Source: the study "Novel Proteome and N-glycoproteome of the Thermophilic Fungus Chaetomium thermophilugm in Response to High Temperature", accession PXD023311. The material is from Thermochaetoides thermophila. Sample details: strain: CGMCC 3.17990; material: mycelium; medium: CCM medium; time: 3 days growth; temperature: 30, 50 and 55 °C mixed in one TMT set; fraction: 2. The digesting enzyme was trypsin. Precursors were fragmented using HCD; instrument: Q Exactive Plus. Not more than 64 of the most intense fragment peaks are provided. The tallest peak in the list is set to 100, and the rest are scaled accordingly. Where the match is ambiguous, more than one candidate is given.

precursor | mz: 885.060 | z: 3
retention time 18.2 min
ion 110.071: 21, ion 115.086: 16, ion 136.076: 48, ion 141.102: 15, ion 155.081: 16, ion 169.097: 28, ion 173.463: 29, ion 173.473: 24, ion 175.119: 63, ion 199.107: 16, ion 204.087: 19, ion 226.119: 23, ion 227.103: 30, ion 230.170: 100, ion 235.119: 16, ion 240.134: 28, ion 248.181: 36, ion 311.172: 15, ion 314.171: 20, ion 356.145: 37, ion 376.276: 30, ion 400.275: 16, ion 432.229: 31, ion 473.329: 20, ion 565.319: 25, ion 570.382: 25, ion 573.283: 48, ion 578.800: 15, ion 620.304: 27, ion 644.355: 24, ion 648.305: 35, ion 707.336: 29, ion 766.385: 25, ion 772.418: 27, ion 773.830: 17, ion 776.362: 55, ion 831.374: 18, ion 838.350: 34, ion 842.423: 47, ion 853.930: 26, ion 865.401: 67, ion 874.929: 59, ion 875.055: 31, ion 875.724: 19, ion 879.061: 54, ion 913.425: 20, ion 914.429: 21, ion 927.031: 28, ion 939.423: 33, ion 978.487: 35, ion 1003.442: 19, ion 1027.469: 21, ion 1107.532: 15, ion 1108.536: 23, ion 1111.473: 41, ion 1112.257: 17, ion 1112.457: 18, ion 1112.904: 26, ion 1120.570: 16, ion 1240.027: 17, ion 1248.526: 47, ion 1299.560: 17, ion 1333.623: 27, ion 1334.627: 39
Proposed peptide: [TMT6plex]-SDSEQYSNSAPEEISASPSSSSR with a sodium ion in place of a proton (+21.982 Da); the site is not settled
Confidence in the match: 40%
Other contenders: other (60%)
Neutral mass: 2652.158 Da
Marked peaks: Y immonium (136.076); y1 (175.119); intact tag (230.170); b2 (432.229); y6 (620.304); b4 (648.305); y7 (707.336); b5 (776.362); y9 (865.401); p-H2O+++ (879.061); b6 (939.423); y10 (978.487); y19++ (1003.442); y11 (1107.532); y21++ (1111.473)